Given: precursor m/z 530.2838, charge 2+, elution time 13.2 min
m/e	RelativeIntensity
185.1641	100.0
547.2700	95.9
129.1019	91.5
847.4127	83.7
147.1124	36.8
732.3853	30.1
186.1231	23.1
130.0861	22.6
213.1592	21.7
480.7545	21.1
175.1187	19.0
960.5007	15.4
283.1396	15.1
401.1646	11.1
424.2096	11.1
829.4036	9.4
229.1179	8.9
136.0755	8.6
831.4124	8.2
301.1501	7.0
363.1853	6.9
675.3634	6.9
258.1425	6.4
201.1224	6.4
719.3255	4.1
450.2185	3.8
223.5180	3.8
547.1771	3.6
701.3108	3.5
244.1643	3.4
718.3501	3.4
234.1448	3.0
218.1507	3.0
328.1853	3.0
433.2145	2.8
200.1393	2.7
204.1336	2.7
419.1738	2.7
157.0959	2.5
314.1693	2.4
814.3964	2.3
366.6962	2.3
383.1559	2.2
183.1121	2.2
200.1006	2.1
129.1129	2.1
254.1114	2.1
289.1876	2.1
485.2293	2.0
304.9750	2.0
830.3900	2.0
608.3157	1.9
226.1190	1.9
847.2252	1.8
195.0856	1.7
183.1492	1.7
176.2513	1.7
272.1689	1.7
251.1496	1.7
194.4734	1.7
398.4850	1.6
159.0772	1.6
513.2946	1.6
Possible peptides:
  VLDGKPSSEK, probability 99%
Mods: none | Explained intensity: 82% | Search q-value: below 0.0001 | Precursor neutral mass: 1058.553 Da | Residues the ladder does not order: S8-E9
Labelled peaks:
- 129.1019: y(1)-H2O
- 130.0861: y(1)-NH3
- 147.1124: y(1)
- 185.1641: a(2)
- 186.1231: GK internal
- 201.1224: LD-CO internal
- 213.1592: b(2)
- 229.1179: LD internal
- 258.1425: y(2)-H2O
- 301.1501: DGK internal
- 328.1853: b(3)
- 363.1853: y(3)
- 366.6962: y(7)²⁺
- 401.1646: PSSE internal
- 424.2096: y(8)²⁺
- 450.2185: y(4)
- 480.7545: y(9)²⁺
- 547.2700: y(5)
- 675.3634: y(6)
- 732.3853: y(7)
- 829.4036: y(8)-H2O
- 830.3900: y(8)-NH3
- 847.4127: y(8)
- 960.5007: y(9)

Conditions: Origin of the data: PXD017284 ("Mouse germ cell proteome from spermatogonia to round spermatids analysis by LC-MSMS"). Organism: Mus musculus. Recorded for this sample: material: male germ cells; fraction: fraction 1. Proteins were proteolysed with trypsin. Data were collected with HCD fragmentation on Q Exactive HF.